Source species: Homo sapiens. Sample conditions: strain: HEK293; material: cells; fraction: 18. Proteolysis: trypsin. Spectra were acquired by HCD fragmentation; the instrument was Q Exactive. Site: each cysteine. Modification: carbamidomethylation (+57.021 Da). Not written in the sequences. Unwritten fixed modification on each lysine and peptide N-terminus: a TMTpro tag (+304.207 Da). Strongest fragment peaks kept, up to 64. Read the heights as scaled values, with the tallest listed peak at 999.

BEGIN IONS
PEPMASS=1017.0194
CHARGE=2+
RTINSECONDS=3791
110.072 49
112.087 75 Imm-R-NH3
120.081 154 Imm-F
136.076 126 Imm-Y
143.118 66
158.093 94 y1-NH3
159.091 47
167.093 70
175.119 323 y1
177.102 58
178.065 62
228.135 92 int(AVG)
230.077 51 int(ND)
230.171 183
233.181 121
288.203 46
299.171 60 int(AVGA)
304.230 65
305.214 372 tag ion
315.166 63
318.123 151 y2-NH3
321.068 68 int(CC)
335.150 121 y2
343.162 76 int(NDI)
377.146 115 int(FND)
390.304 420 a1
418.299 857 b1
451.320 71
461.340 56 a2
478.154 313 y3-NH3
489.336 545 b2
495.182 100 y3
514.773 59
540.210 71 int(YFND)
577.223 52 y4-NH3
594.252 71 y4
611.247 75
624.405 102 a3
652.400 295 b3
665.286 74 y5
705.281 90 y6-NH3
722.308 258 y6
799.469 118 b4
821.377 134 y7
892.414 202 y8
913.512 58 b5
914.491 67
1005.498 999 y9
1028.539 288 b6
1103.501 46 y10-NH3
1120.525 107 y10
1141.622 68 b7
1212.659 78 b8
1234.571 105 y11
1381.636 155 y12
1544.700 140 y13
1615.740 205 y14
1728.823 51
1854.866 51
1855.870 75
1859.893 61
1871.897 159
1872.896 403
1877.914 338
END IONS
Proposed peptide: LAYFNDIAVGAVCCR (prob. 0.99)
PTMs: only the fixed ones | Molecular formula: C83[13C]7H142N22[15N]2O25S2 | Theoretical neutral mass: 2032.0195 Da | Precursor mass error: +2.3 ppm | Matched intensity: 78% | Cleavages seen: 14 of 14 | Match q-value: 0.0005 | Protein: N-alpha-acetyltransferase 50 (NAA50, Q9GZZ1) | Measured neutral mass: 2032.024 Da